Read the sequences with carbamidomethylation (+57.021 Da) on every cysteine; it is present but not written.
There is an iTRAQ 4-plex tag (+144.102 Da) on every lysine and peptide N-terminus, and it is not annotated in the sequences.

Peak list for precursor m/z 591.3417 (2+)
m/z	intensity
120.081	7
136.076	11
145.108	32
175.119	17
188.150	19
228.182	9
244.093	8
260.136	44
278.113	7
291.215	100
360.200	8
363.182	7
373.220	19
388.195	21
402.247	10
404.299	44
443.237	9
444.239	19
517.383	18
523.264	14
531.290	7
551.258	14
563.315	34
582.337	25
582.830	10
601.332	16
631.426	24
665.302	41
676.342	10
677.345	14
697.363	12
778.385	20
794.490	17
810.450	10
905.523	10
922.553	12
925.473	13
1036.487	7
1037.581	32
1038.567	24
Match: DQYNLLK
Estimated confidence: firm
Mods: only the fixed ones; Molecular formula: C48[13C]6H88N12[15N]2O15; Theoretical neutral mass: 1180.6696 Da; Explained intensity: 61%; Cleavages seen: 6 of 6; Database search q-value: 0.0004; Protein match: General vesicular transport factor p115 (Uso1, Q9Z1Z0)
What each peak is: Imm-Y = 136.076; intact tag = 145.108; b1+ = 260.136; int YN = 278.113; y1+ = 291.215; a2+ = 360.200; b2+ = 388.195; y2+ = 404.299; y3+ = 517.383; a3+ = 523.264; b3+ = 551.258; parent-H2O++ = 582.337; parent-NH3++ = 582.830; y4+ = 631.426; b4+ = 665.302; b5+ = 778.385; y5+ = 794.490; y6-NH3+ = 905.523; y6+ = 922.553

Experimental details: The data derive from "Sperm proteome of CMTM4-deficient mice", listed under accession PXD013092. The biological material was derived from Mus musculus. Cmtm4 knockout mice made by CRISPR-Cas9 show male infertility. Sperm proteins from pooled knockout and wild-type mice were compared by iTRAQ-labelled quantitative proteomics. Recorded for this sample: material: sperm; itraq mix: Cmtm4 knockout and wild type. Proteins were subjected to digestion with trypsin. MS/MS acquired on Q Exactive.